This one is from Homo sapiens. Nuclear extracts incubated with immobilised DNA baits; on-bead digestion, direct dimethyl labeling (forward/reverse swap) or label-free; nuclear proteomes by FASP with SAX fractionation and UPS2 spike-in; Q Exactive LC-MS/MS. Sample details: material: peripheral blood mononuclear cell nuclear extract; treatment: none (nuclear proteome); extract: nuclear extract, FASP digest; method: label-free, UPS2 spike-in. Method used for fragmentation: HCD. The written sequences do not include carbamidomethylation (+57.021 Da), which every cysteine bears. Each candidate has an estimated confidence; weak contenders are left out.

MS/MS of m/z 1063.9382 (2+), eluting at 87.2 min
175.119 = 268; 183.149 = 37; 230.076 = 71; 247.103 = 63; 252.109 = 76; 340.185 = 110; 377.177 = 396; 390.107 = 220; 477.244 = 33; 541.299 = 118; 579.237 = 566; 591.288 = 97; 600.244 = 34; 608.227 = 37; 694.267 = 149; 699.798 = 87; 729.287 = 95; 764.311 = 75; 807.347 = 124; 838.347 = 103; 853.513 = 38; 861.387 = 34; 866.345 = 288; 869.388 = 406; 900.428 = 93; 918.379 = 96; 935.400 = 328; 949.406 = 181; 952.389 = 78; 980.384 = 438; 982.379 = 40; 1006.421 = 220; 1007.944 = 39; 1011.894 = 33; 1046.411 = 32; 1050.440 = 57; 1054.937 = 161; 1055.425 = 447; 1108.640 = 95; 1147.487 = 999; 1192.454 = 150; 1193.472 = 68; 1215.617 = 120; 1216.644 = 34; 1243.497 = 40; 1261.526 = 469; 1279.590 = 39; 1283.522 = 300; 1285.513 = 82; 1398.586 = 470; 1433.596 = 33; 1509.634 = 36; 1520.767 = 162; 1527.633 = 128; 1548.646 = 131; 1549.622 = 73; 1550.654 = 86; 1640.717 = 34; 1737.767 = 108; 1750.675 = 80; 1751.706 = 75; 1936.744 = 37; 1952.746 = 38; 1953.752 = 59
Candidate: DNCPLEHNPDQLDSDSDR
ID confidence: secure
Modified residues: only the fixed ones; Molecular formula: C83H127N27O37S; Theoretical neutral mass: 2125.8607 Da; Matched intensity: 82%; Cleavages seen: 15 of 17; Protein: Thrombospondin-1 (THBS1, P07996); Location: 834-851; Species: Homo sapiens
Interpreted peaks: 175.119 -> y1, 377.177 -> y3, 579.237 -> y5, 694.267 -> y6, 807.347 -> y7, 935.400 -> y8, 1050.440 -> y9, 1147.487 -> y10, 1261.526 -> y11, 1398.586 -> y12, 699.798 -> y12++, 1527.633 -> y13, 764.311 -> y13++, 1640.717 -> y14, 1737.767 -> y15, 869.388 -> y15++, 949.406 -> y16++, 1006.421 -> y17++, 230.076 -> b2, 390.107 -> b3, 600.244 -> b5, 729.287 -> b6, 866.345 -> b7, 980.384 -> b8, 1192.454 -> b10, 1433.596 -> b12, 1548.646 -> b13, 1750.675 -> b15, 1952.746 -> b17, 918.379 -> y8-NH3, 1509.634 -> y13-H2O, 838.347 -> a7, 952.389 -> a8, 1054.937 -> prec-H2O++, 1055.425 -> prec-NH3++, 252.109 -> internal HN, 340.185 -> internal PLE, 477.244 -> internal PLEH, 591.288 -> internal PLEHN, 1953.752 -> b17 M+1